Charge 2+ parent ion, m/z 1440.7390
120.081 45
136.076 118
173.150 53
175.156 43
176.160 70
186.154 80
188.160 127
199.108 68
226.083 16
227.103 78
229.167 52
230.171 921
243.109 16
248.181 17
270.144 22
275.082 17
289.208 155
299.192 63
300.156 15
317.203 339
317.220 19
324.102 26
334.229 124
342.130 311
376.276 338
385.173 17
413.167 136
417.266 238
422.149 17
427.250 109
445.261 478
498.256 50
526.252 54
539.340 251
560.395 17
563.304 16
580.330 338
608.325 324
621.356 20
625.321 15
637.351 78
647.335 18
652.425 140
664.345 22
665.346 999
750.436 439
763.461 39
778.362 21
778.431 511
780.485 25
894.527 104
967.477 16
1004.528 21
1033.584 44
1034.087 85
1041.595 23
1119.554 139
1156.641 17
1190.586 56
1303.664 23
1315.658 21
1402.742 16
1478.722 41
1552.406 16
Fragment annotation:
mz,ion
376.276,y(1)+
539.340,y(2)+
652.425,y(3)+
780.485,y(4)+
894.527,y(5)+
1041.595,y(6)+
1315.658,y(8)+
1478.722,y(9)+
317.203,b(1)+
445.261,b(2)+
608.325,b(3)+
665.346,b(4)+
778.431,b(5)+
1004.528,b(7)+
1119.554,b(8)+
1190.586,b(9)+
1303.664,b(10)+
1402.742,b(11)+
763.461,y(4)-NH3+
427.250,b(2)-H2O+
647.335,b(4)-H2O+
289.208,a(1)+
417.266,a(2)+
580.330,a(3)+
637.351,a(4)+
750.436,a(5)+
199.108,PE-CO internal
227.103,PE internal
243.109,NQ internal
275.082,C[+57.0215]N internal
300.156,DAI internal
324.102,YC[+57.0215] internal
342.130,PED internal
413.167,PEDA internal
422.149,C[+57.0215]NF internal
526.252,PEDAI internal
625.321,PEDAIV internal
120.081,imm F
136.076,imm Y
230.171,whole tag
Top hit: [+229.1629]-SQYGLPEDAIVYC[+57.0215]NFNQLYK[+229.1629]
How sure: very strong, 99%
Chemical formula: C126[13C]8H200N28[15N]2O38S
Monoisotopic mass: 2879.4570 Da
Precursor error: +2.3 ppm
Explained intensity: 87%
Bond coverage: 17 of 19
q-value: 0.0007
Protein match: UDP-N-acetylglucosamine--peptide N-acetylglucosaminyltransferase 110 kDa subunit (Ogt, Q8CGY8)
Species: Mus musculus
Order not shown by the fragments: P6-E7, C13-N14

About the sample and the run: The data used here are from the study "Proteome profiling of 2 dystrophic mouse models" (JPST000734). The specimen is from Mus musculus. Conditions of this sample: strain: C57BL/6 background; material: tibialis anterior muscle; health: mixed: healthy and Duchenne muscular dystrophy models; time: 16 weeks of age; multiplexed genotypes: wild type, mdx, mdx52 (3 mice each); fraction: IEF fraction 40. Proteins were digested with trypsin. Instrument: Q Exactive; fragmentation: HCD.